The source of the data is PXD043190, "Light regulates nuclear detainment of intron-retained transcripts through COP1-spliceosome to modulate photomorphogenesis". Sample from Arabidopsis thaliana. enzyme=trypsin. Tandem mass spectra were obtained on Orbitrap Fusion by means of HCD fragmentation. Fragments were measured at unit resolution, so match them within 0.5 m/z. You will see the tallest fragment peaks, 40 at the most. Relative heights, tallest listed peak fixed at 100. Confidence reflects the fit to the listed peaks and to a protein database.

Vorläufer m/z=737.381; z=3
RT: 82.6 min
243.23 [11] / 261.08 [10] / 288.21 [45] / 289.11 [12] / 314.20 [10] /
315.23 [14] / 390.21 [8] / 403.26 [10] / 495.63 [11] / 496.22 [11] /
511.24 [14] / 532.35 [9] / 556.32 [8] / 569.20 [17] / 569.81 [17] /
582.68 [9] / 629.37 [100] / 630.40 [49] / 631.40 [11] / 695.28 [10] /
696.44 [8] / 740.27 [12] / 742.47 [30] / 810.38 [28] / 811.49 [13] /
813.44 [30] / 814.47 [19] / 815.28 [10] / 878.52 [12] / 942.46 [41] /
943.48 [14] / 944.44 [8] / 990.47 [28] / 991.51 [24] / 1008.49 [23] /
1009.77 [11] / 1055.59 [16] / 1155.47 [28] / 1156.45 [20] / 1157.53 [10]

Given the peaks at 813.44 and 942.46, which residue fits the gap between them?
The step is 129.02; glutamate (E) has residue mass 129.04 and matches it.

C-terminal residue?
It is arginine (R).

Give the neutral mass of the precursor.
By the relation M = (m/z − 1.00728) × 3, M is 2209.121 Da.

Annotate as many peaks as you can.
288.21 [y2 +LR] | 403.26 [y3 +D] | 532.35 [y4 +E] | 629.37 [y5 +P] | 315.23 [y5^2] | 742.47 [y6 +L] | 813.44 [y7 +A] | 942.46 [y8 +E] | 1055.59 [y9 +L] | 511.24 [b5] | 695.28 [b7 +AI] | 810.38 [b8 +D] | 1008.49 [b10 +PT] | 1155.47 [b11 +F] | 990.47 [b10-H2O] | 630.40 [y5 13C] | 811.49 [b8 13C] | 814.47 [y7 13C] | 943.48 [y8 13C] | 1156.45 [b11 13C]

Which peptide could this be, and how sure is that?
APEVNAIDPTFLEALPEDLR (0.99)

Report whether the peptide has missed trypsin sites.
No missed sites.

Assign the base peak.
m/z 629.37 is labelled y5, which refers to the last 5 residues (PEDLR), charge 1+.

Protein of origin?
E3 ubiquitin-protein ligase UPL1 (UPL1, Q8GY23), residues 2603 to 2622; number of other genes with the same peptide: 9.